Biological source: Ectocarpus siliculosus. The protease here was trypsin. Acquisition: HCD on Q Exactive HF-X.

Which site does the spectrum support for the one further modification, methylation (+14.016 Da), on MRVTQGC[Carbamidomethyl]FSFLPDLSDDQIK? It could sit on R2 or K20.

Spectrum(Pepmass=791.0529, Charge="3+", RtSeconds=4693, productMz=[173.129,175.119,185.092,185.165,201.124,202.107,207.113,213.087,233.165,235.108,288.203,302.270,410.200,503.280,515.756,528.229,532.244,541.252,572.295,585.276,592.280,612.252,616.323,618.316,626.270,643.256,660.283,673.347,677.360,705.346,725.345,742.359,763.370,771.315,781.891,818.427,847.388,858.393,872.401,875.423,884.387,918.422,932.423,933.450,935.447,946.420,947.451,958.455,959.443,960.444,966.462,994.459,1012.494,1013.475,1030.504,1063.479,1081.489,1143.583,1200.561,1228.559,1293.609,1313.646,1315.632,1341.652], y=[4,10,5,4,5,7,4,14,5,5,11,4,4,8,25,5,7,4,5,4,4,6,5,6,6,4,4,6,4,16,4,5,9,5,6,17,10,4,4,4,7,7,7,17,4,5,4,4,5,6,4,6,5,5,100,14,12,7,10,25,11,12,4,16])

Modification at R2 explains y9 2+ at 515.756, y9 at 1030.504 and b10 at 1228.559; modification at K20 does not. The site is R2, that is, MR[Methyl]VTQGC[Carbamidomethyl]FSFLPDLSDDQIK.

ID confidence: firm, 99%
Ions assigned: 503.280 (y4), 618.316 (y5), 705.346 (y6), 818.427 (y7), 933.450 (y8), 1030.504 (y9), 515.756 (y9 2+), 1143.583 (y10), 572.295 (y10 2+), 935.447 (y16 2+), 201.124 (b3 2+), 847.388 (b7), 994.459 (b8), 1081.489 (b9), 541.252 (b9 2+), 1228.559 (b10), 1341.652 (b11), 1012.494 (y9-H2O), 1013.475 (y9-NH3), 1063.479 (b9-H2O), 532.244 (b9-H2O 2+), 966.462 (a8), 1200.561 (a10), 1313.646 (a11), 185.092 (internal PD-CO), 207.113 (internal FS-CO), 213.087 (internal PD), 235.108 (internal FS), 528.229 (internal PDLSD), 643.256 (internal PDLSDD)